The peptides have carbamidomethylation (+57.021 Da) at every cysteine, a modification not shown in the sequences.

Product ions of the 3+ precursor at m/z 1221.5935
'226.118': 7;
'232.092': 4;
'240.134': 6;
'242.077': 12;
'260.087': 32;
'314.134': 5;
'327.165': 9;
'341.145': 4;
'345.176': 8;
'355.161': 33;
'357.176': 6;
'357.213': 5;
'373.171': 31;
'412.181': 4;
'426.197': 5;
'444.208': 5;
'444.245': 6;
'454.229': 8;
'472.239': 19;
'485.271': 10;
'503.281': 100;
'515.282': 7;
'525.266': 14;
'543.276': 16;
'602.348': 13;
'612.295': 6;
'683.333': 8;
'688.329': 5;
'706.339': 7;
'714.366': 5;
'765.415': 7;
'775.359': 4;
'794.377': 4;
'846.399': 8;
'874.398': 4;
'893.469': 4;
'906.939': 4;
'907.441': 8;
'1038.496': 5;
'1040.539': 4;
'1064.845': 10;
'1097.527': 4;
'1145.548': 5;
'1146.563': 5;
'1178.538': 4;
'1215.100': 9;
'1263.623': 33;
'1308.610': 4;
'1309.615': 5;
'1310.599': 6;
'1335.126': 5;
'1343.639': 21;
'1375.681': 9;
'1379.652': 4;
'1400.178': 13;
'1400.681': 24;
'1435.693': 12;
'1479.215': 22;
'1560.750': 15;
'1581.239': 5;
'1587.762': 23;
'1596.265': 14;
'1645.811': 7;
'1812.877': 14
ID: DGSIVAYSAICPHQLTHPQPDTSFFQYVPTGTK
Probability: 0.99
Elemental formula: C165H244N42O51S; Calculated monoisotopic mass: 3661.7511 Da; Error: +2.1 ppm; Precursor neutral mass: 3661.759 Da; Residues whose order the peaks leave open: D1-S3, Q14-H17, P18-Q19, P20-D21, T22-F24, P29-K33
Fragment matches: 226.118 -> PQ internal, 232.092 -> a3, 242.077 -> b3-H2O, 260.087 -> b3, 314.134 -> PDT internal, 341.145 -> QPD internal, 345.176 -> a4, 355.161 -> b4-H2O, 357.176 -> PTGT internal, 357.213 -> GSIV internal, 373.171 -> b4, 444.245 -> a5, 454.229 -> b5-H2O, 472.239 -> b5, 485.271 -> y5-H2O, 503.281 -> y5, 515.282 -> a6, 525.266 -> b6-H2O, 543.276 -> b6, 602.348 -> y6, 688.329 -> b7-H2O, 706.339 -> b7, 714.366 -> PHQLTH internal, 765.415 -> y7, 775.359 -> b8-H2O, 794.377 -> y14²⁺, 846.399 -> b9-H2O, 893.469 -> y8, 906.939 -> y16²⁺, 907.441 -> y16²⁺ isotope, 1038.496 -> b19²⁺, 1040.539 -> y9, 1146.563 -> y20²⁺, 1215.100 -> y21²⁺, 1263.623 -> y22²⁺, 1335.126 -> y23-NH3²⁺, 1343.639 -> y23²⁺, 1375.681 -> y12, 1400.178 -> y24²⁺, 1400.681 -> y24²⁺ isotope, 1435.693 -> y25²⁺, 1479.215 -> y26²⁺, 1560.750 -> y27²⁺, 1587.762 -> y14, 1596.265 -> y28²⁺, 1645.811 -> y29²⁺, 1812.877 -> y16

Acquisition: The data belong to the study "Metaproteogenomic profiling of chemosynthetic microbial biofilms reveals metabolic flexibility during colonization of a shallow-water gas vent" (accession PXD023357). Sample conditions: organism: microbial mat metagenome (Epsilon- and Gammaproteobacteria); material: filamentous microbial biofilm; setting: shallow-water marine gas vent, about 3 m depth; extract: total protein, Laemmli buffer and urea, in-gel trypsin digest; method: label-free nanoLC-MS/MS, C18, Q Exactive HF, data-dependent acquisition. The proteins were cleaved with trypsin.